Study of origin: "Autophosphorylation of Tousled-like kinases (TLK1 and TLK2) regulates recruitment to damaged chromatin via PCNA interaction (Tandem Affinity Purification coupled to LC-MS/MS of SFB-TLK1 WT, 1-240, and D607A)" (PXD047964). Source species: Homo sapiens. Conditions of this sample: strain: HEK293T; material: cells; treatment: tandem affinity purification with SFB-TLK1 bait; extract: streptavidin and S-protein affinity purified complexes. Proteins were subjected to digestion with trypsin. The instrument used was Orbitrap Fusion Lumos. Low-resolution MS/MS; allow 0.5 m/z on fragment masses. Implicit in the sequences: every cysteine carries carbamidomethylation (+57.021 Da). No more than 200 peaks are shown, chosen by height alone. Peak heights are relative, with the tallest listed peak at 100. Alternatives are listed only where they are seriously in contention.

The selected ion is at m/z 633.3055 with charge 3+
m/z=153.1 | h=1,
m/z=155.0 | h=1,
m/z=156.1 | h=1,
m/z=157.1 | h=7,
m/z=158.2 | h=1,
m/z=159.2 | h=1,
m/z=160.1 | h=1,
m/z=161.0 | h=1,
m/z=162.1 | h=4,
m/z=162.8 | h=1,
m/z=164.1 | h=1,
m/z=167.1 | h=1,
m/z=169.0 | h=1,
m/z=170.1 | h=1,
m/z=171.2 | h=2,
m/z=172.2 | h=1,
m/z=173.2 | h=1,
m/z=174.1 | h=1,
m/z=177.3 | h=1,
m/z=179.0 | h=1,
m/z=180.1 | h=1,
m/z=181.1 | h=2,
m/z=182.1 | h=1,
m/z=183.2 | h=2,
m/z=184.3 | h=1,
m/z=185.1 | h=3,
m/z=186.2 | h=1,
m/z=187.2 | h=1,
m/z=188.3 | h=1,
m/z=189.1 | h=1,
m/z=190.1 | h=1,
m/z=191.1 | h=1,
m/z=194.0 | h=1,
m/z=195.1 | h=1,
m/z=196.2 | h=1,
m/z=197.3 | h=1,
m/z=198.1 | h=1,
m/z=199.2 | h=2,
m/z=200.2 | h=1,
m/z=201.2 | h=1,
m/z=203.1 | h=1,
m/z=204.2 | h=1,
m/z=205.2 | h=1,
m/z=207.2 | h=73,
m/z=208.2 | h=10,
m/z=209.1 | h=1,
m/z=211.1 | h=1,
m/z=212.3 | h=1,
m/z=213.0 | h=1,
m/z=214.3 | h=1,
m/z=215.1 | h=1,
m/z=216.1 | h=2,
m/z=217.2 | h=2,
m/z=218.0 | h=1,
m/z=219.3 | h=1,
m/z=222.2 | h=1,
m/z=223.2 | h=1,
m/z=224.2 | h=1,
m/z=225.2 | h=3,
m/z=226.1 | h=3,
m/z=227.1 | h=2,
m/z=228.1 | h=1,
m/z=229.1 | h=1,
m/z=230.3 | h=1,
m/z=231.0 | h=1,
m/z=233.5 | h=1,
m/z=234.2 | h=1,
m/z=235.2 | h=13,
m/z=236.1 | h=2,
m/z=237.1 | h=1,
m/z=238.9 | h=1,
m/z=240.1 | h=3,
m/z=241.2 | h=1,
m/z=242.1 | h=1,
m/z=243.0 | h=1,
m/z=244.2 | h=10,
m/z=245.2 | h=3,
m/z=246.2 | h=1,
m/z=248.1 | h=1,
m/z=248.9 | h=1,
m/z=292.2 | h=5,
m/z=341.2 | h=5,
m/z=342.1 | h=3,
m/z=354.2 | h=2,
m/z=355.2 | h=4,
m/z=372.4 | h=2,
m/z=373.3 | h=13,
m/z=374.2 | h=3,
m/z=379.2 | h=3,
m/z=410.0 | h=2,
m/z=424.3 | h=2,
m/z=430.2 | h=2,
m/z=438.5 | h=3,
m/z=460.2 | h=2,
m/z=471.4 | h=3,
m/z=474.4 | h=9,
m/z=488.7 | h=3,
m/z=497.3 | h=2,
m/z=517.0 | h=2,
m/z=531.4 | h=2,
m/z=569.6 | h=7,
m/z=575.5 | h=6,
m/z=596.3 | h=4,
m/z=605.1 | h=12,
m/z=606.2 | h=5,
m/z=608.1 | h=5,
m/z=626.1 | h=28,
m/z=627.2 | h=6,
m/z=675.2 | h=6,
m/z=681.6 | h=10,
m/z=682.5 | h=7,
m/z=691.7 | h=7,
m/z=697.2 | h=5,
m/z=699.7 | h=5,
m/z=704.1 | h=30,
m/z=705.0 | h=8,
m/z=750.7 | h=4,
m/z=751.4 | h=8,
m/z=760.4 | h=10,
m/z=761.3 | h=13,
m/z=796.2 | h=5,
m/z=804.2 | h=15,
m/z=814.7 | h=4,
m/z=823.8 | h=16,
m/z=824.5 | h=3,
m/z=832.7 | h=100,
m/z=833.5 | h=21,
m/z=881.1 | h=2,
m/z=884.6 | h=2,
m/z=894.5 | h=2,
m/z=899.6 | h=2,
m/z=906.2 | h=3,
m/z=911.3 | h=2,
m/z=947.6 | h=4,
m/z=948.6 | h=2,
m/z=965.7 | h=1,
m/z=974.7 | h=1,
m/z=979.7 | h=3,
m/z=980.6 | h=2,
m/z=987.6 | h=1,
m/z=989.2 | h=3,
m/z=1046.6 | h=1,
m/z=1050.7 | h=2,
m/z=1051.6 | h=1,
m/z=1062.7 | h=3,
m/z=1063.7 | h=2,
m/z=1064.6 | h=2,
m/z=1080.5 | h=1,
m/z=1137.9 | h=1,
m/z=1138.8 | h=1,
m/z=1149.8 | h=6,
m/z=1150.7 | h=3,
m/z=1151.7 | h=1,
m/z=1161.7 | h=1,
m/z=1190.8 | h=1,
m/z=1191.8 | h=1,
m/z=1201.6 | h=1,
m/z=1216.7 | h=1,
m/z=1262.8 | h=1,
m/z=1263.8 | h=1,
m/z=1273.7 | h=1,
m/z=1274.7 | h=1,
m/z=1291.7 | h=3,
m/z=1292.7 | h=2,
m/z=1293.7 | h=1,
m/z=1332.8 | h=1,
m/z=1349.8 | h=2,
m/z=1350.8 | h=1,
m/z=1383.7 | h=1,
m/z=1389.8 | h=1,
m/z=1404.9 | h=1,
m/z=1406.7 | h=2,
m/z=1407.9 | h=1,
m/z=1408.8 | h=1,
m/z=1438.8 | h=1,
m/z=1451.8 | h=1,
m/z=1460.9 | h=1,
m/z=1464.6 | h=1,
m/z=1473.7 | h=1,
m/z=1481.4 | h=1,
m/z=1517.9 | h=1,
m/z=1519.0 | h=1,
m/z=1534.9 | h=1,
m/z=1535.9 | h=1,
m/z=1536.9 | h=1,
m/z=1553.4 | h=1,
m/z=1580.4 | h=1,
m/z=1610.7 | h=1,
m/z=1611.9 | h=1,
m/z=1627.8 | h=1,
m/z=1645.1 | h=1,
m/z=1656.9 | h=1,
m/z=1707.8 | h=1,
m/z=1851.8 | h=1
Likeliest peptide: SFGSLGSLSDKESETPEK (0.98)
Mods: none; Chemical formula: C80H128N20O33; Calculated monoisotopic mass: 1896.8953 Da; Share of listed intensity explained: 51%; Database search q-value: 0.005; From protein: Serine/threonine-protein kinase tousled-like 1 (TLK1, Q9UKI8); Observed mass: 1896.895 Da; Cleavage: one end was not made by the enzyme; Order taken from the database: S7-L8, K11-E12, S13-E14, P16-K18
Identified fragments: a2+ at 207.2, b2+ at 235.2, b3+ at 292.2, y3+ at 373.3, y3+ isotope at 374.2, b4+ at 379.2, b9-H2O++ at 410.0, y4+ at 474.4, y10++ at 575.5, b12++ at 605.1, y13++ at 704.1, y14-H2O++ at 751.4, y14++ at 760.4, y15++ at 804.2, y16-H2O++ at 823.8, y16++ at 832.7, y17++ at 906.2, y8+ at 947.6, y8+ isotope at 948.6, y9+ at 1062.7, y9+ isotope at 1063.7, y10+ at 1149.8, y10+ isotope at 1150.7, y12+ at 1349.8, y12+ isotope at 1350.8